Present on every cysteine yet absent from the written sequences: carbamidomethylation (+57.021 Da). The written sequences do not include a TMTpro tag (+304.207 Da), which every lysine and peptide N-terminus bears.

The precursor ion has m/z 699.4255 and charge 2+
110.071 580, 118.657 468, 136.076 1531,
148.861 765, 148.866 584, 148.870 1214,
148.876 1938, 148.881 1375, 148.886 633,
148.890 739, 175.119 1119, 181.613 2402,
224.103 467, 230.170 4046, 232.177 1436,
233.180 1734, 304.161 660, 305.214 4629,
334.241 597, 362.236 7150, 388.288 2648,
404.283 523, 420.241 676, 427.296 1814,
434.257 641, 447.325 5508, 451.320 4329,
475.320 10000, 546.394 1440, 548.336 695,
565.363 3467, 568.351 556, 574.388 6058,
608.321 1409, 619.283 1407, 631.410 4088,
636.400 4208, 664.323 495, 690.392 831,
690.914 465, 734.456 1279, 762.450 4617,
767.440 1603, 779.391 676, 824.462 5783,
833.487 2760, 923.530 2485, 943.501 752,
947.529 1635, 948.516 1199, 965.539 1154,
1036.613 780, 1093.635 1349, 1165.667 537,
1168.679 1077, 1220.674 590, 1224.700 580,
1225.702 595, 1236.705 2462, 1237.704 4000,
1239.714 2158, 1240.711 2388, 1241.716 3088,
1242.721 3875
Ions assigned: 451.32 -> y1; 565.36 -> y2; 636.40 -> y3; 767.44 -> y4; 824.46 -> y5; 923.53 -> y6; 1036.61 -> y7; 362.24 -> b1; 475.32 -> b2; 574.39 -> b3; 631.41 -> b4; 762.45 -> b5; 833.49 -> b6; 947.53 -> b7; 548.34 -> y2-NH3; 334.24 -> a1; 447.33 -> a2; 546.39 -> a3; 734.46 -> a5; 690.91 -> parent-NH3 2+; 305.21 -> whole tag
Sequence: GLVGMANK (uncertain, 50%); GVLGMANK (outside chance, 25%)

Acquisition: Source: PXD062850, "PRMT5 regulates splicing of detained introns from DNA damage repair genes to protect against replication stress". Source organism: Homo sapiens. Conditions of this sample: material: Merkel cell carcinoma cells. enzyme=trypsin. Spectra were recorded on Orbitrap Eclipse using HCD fragmentation.